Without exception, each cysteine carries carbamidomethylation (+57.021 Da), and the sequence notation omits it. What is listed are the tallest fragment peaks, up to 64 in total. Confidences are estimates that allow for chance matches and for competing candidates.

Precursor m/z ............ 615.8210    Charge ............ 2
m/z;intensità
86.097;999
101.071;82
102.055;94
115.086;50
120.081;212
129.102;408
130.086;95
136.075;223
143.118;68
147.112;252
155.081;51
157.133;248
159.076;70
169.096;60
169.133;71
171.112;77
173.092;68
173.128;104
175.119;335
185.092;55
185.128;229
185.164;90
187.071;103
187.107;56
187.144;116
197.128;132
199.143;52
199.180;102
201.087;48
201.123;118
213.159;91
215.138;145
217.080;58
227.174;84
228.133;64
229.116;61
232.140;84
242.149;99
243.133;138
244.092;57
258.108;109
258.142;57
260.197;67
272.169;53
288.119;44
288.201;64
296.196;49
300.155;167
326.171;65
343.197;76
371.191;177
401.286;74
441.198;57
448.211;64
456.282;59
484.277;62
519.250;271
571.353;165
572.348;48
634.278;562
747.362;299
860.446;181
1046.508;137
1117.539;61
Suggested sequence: LAGELIDASEGR
How sure: very high
Runners-up: none close
Formula: C51H87N15O20
Mass error: +1.8 ppm
Labelled peaks: Imm-L/I = 86.10, Imm-E = 102.06, a2 = 157.13, AS internal = 159.08, y1 = 175.12, b2 = 185.13, GE internal = 187.07, LI-CO internal = 199.18, ID-CO internal = 201.12, EL-CO internal = 215.14, SE internal = 217.08, LI internal = 227.17, ID internal = 229.12, y2 = 232.14, b3 = 242.15, EL internal = 243.13, AGE internal = 258.11, ASE internal = 288.12, GEL internal = 300.16, a4 = 343.20, b4 = 371.19, y4 = 448.21, a5 = 456.28, b5 = 484.28, y5 = 519.25, y6 = 634.28, y7 = 747.36, y8 = 860.45, y10 = 1046.51, y11 = 1117.54

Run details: Digestion: trypsin. Spectra from Q Exactive Plus, fragmentation method HCD.